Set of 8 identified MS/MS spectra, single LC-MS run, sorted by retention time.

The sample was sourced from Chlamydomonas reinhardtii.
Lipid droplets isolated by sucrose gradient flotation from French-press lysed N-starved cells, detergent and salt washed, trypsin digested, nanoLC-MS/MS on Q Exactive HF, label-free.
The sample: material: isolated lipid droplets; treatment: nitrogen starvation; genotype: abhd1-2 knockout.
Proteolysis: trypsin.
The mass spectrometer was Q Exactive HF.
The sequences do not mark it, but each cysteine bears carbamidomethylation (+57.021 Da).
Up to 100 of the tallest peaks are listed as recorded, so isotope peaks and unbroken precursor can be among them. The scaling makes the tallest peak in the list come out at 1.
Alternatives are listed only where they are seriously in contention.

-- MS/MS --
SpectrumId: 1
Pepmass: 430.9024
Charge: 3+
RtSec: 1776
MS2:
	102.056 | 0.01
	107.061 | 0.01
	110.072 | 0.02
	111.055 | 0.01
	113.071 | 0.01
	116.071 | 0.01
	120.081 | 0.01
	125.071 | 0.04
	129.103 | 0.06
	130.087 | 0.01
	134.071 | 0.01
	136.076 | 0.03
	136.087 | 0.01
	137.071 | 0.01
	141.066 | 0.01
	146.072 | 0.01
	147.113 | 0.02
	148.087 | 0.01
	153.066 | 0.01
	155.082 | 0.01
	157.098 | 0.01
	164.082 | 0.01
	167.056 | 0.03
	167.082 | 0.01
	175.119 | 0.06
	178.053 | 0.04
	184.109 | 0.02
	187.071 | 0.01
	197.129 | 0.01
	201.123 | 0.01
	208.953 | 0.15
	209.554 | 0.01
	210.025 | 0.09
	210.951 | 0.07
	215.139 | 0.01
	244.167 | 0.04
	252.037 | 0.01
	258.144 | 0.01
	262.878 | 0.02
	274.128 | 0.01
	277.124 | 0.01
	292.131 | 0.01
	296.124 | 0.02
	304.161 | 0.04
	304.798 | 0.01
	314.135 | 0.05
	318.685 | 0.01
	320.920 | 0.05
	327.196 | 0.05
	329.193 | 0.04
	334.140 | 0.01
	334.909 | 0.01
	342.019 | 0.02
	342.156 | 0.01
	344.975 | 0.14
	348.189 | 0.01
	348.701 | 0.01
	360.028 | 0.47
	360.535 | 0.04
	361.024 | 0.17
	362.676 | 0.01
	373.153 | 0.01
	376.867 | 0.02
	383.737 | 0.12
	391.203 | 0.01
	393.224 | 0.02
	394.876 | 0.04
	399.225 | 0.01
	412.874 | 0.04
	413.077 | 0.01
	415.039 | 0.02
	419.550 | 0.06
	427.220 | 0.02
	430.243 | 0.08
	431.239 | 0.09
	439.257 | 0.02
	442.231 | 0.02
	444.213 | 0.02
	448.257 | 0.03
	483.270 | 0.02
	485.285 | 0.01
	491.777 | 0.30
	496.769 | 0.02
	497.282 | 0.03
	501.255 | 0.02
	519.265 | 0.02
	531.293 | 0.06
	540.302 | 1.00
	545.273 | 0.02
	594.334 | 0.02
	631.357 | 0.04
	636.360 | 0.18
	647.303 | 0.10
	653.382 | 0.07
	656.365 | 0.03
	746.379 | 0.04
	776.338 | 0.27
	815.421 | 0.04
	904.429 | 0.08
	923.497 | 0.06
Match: NPPSELPARPGR
Probability correct: 99%
Elemental formula: C55H91N19O17; Bonds covered: 7 of 11; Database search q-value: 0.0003; Protein match: Phosphoinositide phospholipase C (plc, I6PEB9); Observed mass: 1289.685 Da
Annotation: 175.119 -> y1; 329.193 -> y3; 653.382 -> y6; 327.196 -> y6^2+; 383.737 -> y7^2+; 448.257 -> y8^2+; 491.777 -> y9^2+; 540.302 -> y10^2+; 360.535 -> y10^3+; 636.360 -> y6-NH3; 318.685 -> y6-NH3^2+; 439.257 -> y8-H2O^2+; 531.293 -> y10-H2O^2+; 292.131 -> b3-NH3; 184.109 -> a2; 155.082 -> int PG; 296.124 -> int PSE-H2O; 314.135 -> int PSE; 427.220 -> int PSEL; 102.056 -> imm(E)

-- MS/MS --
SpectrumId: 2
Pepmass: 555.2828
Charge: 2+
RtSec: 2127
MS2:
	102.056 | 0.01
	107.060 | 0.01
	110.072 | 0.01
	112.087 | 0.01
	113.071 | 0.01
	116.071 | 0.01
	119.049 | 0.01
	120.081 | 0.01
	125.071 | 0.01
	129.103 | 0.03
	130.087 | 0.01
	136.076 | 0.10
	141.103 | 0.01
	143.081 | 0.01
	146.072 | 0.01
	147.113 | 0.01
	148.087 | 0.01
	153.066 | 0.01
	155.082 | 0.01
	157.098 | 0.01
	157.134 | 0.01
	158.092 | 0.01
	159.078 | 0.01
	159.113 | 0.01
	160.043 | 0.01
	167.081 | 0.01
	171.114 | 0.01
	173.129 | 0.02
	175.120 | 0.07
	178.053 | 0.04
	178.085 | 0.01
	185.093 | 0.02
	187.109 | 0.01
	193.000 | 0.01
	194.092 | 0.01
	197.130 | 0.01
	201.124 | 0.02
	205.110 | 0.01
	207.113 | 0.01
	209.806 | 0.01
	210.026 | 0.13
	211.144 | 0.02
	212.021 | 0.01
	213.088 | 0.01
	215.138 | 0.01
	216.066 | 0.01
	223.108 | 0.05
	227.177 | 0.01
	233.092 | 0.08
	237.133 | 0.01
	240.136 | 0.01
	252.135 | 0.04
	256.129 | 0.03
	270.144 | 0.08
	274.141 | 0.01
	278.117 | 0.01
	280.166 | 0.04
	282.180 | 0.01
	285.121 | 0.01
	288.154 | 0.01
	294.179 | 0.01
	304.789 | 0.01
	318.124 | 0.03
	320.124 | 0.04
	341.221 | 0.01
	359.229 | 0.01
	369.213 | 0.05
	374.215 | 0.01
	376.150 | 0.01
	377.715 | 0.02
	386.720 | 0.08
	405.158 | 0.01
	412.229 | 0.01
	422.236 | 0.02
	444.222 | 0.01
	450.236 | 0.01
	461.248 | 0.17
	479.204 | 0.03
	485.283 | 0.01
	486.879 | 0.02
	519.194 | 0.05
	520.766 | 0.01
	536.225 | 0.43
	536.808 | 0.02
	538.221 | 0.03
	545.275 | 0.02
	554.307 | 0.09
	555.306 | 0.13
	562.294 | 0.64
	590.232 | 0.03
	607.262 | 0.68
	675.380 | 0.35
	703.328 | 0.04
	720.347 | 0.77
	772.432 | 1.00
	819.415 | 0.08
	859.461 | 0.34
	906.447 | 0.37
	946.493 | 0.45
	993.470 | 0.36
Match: YSSPLTSQAR
Probability correct: 99%
Elemental formula: C47H76N14O17; Bonds covered: 8 of 9; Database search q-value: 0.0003; Protein match: Acyl-coenzyme A oxidase (CHLRE_05g232002v5, A0A2K3DRX6); Observed mass: 1108.551 Da
Annotation: 175.120 -> y1; 374.215 -> y3; 461.248 -> y4; 562.294 -> y5; 675.380 -> y6; 772.432 -> y7; 386.720 -> y7^2+; 859.461 -> y8; 946.493 -> y9; 158.092 -> y1-NH3; 444.222 -> y4-NH3; 545.275 -> y5-NH3; 377.715 -> y7-H2O^2+; 233.092 -> b2-H2O; 320.124 -> b3-H2O; 223.108 -> a2; 157.098 -> int SP-CO; 167.081 -> int SP-H2O; 185.093 -> int SP; 197.130 -> int LT-H2O; 211.144 -> int PL; 215.138 -> int LT; 112.087 -> imm(R-NH3); 136.076 -> imm(Y)
Probably co-isolated: ISSVLAGGSCR [z=2] - 201.124 -> b2; 288.154 -> b3; 479.204 -> y4; 536.225 -> y5; 607.262 -> y6; 720.347 -> y7; 819.415 -> y8; 906.447 -> y9

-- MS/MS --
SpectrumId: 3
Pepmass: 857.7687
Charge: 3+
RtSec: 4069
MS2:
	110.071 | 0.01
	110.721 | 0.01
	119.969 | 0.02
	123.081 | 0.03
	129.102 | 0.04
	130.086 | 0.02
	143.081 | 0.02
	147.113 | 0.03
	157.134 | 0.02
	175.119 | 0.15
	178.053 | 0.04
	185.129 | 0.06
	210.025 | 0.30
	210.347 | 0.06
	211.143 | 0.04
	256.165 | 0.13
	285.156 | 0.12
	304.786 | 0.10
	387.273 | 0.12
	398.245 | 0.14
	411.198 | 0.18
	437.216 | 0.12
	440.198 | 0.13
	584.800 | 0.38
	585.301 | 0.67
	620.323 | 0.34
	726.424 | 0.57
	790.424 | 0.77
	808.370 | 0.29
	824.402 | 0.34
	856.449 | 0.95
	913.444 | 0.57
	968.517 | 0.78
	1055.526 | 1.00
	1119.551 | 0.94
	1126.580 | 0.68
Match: LAAAAAEGGKAAADAAAASGGQGM(+15.99)AQLVR
Probability correct: 90%
Elemental formula: C105H179N35O38S; Bonds covered: 9 of 28; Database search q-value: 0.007; Protein match: Phospholipid/glycerol acyltransferase domain-containing protein (CHLRE_17g707300v5, A0A2K3CPD5); Observed mass: 2570.284 Da
Annotation: 175.119 -> y1; 387.273 -> y3; 790.424 -> y7; 1119.551 -> y11; 185.129 -> b2; 256.165 -> b3; 398.245 -> b5; 584.800 -> b14^2+; 620.323 -> b15^2+; 726.424 -> y7-CH4SO; 157.134 -> a2; 285.156 -> int AAAA

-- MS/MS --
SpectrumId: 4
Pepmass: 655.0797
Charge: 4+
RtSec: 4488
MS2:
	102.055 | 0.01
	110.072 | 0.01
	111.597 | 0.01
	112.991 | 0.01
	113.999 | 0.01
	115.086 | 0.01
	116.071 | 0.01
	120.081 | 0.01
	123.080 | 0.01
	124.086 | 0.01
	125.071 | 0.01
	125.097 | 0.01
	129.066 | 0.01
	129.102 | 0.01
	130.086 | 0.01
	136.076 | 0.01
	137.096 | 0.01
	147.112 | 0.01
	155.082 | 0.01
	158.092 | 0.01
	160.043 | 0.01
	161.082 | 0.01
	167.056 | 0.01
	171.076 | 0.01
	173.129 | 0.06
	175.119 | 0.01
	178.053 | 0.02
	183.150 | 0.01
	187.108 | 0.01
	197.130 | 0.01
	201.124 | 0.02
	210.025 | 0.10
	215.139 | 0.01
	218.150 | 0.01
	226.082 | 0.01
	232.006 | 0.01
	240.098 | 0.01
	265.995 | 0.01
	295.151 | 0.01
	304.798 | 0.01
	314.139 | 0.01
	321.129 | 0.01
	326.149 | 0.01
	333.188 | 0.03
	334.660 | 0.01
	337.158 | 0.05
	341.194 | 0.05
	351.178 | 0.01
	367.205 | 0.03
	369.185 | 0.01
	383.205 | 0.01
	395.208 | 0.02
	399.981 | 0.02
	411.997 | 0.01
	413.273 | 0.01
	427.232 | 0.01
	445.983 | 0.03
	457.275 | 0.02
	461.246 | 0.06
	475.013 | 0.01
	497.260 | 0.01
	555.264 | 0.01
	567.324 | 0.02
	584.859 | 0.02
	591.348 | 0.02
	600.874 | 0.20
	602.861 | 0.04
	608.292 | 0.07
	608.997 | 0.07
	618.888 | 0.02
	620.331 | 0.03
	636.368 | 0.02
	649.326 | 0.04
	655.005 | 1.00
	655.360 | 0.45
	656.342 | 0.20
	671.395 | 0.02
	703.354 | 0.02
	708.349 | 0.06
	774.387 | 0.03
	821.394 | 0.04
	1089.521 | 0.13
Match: SLVTGHPEIDTHQIVSEANQQSAR
Probability correct: 90%
Elemental formula: C109H177N35O40; Bonds covered: 9 of 23; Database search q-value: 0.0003; Protein match: Fibronectin type-III domain-containing protein (CHLRE_13g590400v5, A8IW64); Observed mass: 2616.290 Da
Annotation: 175.119 -> y1; 333.188 -> y3; 461.246 -> y4; 295.151 -> y5^2+; 703.354 -> y6; 774.387 -> y7; 1089.521 -> y10; 201.124 -> b2; 708.349 -> b13^2+; 158.092 -> y1-NH3; 173.129 -> a2; 102.055 -> imm(E); 110.072 -> imm(H)

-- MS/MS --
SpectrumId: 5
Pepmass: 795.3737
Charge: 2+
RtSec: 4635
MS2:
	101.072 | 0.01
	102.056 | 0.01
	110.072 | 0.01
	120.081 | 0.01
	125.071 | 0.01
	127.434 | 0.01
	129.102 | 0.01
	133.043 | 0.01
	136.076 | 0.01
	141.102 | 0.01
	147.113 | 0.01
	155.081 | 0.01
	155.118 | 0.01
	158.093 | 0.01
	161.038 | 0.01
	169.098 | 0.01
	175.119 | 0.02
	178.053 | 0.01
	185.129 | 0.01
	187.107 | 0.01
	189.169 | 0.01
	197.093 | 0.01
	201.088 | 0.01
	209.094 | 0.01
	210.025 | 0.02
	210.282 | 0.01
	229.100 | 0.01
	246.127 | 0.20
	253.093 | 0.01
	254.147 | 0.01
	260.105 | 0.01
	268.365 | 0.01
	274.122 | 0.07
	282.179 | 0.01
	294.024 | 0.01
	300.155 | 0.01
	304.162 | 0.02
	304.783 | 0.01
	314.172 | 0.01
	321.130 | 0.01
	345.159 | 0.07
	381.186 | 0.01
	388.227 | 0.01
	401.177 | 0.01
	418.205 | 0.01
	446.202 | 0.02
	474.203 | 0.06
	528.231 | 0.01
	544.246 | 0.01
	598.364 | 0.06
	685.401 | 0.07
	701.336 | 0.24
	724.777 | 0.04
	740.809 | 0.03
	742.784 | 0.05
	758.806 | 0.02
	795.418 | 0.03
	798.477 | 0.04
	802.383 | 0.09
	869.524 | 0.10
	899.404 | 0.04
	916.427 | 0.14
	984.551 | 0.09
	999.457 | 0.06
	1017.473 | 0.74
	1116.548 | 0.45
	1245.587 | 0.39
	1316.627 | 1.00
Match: CIAEVTNTPWNER
Probability correct: 99%
Elemental formula: C67H104N20O23S; Bonds covered: 10 of 12; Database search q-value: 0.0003; Protein match: DUF1365-domain-containing protein (CHLRE_06g269300v5, A0A2K3DN87); Observed mass: 1588.733 Da
Annotation: 175.119 -> y1; 304.162 -> y2; 418.205 -> y3; 701.336 -> y5; 802.383 -> y6; 916.427 -> y7; 1017.473 -> y8; 1116.548 -> y9; 1245.587 -> y10; 1316.627 -> y11; 274.122 -> b2; 345.159 -> b3; 474.203 -> b4; 158.093 -> y1-NH3; 401.177 -> y3-NH3; 899.404 -> y7-NH3; 999.457 -> y8-H2O; 133.043 -> a1; 246.127 -> a2; 185.129 -> int IA; 201.088 -> int AE; 300.155 -> int AEV; 314.172 -> int IAE; 102.056 -> imm(E)

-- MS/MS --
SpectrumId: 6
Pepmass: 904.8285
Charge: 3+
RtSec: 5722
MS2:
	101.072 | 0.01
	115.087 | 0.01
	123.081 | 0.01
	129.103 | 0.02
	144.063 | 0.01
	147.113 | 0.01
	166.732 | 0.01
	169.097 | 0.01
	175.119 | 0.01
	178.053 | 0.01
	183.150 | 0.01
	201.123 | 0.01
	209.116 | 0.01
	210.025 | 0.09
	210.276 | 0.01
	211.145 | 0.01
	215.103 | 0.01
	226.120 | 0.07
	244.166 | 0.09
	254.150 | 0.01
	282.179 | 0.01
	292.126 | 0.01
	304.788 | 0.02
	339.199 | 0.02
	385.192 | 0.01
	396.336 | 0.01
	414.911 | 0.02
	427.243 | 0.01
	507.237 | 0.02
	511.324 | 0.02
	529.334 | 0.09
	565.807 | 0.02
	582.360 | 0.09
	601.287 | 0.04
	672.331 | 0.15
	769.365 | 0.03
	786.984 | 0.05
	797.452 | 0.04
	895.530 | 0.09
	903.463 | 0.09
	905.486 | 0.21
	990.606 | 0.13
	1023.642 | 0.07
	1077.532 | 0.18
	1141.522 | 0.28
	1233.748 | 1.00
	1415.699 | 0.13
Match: VEDTRAPPM(+15.99)QPQLPLKVVDAGPLPK
Probability correct: 90%
Elemental formula: C121H202N32O36S; Bonds covered: 11 of 24; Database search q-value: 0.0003; Protein match: Phosphodiesterase (CHLRE_13g603000v5, A0A2K3D180); Observed mass: 2711.464 Da
Annotation: 147.113 -> y1; 244.166 -> y2; 511.324 -> y5; 582.360 -> y6; 895.530 -> y9; 1233.748 -> y12; 601.287 -> b5; 672.331 -> b6; 385.192 -> b7^2+; 507.237 -> b9^2+; 1141.522 -> b10; 129.103 -> y1-H2O; 1077.532 -> b10-CH4SO; 201.123 -> a2; 169.097 -> int AP; 183.150 -> int LP-CO; 211.145 -> int LP; 215.103 -> int VD; 226.120 -> int QP; 339.199 -> int PQL

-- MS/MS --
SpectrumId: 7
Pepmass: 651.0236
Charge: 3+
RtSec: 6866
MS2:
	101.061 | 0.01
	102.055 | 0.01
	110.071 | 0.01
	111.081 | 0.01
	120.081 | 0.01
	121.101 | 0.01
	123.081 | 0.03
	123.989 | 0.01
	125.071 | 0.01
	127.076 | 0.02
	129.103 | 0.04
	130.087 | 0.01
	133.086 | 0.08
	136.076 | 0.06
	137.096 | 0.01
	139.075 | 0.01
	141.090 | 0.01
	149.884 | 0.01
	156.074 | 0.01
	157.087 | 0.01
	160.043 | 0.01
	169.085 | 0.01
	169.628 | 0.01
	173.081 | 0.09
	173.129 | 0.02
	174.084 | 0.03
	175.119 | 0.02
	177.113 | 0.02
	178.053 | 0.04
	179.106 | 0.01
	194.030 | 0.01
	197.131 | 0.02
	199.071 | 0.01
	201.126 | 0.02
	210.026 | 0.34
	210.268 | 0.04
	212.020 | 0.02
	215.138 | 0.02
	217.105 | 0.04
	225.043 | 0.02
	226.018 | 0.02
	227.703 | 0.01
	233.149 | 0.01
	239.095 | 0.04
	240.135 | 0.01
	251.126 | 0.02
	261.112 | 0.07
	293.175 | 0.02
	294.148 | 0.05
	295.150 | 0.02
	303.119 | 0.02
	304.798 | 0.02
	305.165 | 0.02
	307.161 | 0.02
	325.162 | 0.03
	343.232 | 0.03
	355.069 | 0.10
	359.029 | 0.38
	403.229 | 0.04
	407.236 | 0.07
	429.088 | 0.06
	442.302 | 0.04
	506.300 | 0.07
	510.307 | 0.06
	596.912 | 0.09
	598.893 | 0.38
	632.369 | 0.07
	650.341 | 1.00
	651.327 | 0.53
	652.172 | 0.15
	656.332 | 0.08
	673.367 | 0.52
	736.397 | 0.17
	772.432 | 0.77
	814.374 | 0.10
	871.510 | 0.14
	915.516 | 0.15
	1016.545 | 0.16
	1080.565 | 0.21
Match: KNPVAYVVTGSVTEVLM(+15.99)K
Probability correct: 90%
Elemental formula: C87H147N21O27S; Bonds covered: 8 of 17; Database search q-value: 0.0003; Protein match: Phospholipid/glycerol acyltransferase domain-containing protein (CHLRE_05g248150v5, A0A2K3DS05); Observed mass: 1950.049 Da
Annotation: 294.148 -> y2; 407.236 -> y3; 506.300 -> y4; 736.397 -> y6; 1080.565 -> y10; 510.307 -> b5; 673.367 -> b6; 772.432 -> b7; 871.510 -> b8; 129.103 -> y1-H2O; 130.087 -> y1-NH3; 442.302 -> y4-CH4SO; 915.516 -> y9-CH4SO; 656.332 -> b6-NH3; 173.129 -> int VT-CO; 197.131 -> int PV; 201.126 -> int VT; 102.055 -> imm(E); 136.076 -> imm(Y); 295.150 -> y2 isotope

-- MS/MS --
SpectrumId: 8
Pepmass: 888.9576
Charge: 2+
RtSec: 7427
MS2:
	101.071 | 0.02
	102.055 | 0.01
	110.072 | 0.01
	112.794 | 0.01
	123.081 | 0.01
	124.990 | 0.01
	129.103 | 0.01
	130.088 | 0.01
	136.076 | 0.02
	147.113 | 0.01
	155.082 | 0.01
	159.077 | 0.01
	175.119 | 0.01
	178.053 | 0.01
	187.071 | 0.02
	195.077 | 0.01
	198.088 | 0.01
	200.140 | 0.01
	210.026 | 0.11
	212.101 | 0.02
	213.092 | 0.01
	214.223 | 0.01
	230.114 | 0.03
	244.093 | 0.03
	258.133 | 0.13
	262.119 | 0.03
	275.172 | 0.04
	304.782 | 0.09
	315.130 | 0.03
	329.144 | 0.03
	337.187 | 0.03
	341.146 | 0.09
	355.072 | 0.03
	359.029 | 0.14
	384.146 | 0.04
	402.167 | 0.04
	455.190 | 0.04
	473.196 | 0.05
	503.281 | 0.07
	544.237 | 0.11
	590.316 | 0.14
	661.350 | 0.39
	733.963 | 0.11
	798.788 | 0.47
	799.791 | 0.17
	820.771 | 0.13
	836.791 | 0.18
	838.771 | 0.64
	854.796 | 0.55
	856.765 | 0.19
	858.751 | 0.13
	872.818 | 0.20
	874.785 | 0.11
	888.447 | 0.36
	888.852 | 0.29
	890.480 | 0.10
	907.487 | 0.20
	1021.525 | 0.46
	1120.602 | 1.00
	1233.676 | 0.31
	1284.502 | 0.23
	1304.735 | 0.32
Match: ADQSAAIVNFVASDIQK
Probability correct: 99%
Elemental formula: C77H125N21O27; Bonds covered: 13 of 16; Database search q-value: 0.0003; Protein match: ABC transporter, multidrug resistance associated protein (CHLRE_02g097800v5, A0A2K3E226); Observed mass: 1775.901 Da
Annotation: 147.113 -> y1; 275.172 -> y2; 503.281 -> y4; 590.316 -> y5; 661.350 -> y6; 907.487 -> y8; 1021.525 -> y9; 1120.602 -> y10; 1233.676 -> y11; 1304.735 -> y12; 187.071 -> b2; 315.130 -> b3; 402.167 -> b4; 473.196 -> b5; 544.237 -> b6; 129.103 -> y1-H2O; 130.088 -> y1-NH3; 384.146 -> b4-H2O; 455.190 -> b5-H2O; 159.077 -> a2; 212.101 -> int SAA-H2O; 230.114 -> int SAA; 244.093 -> int DQ; 262.119 -> int NF; 101.071 -> imm(Q)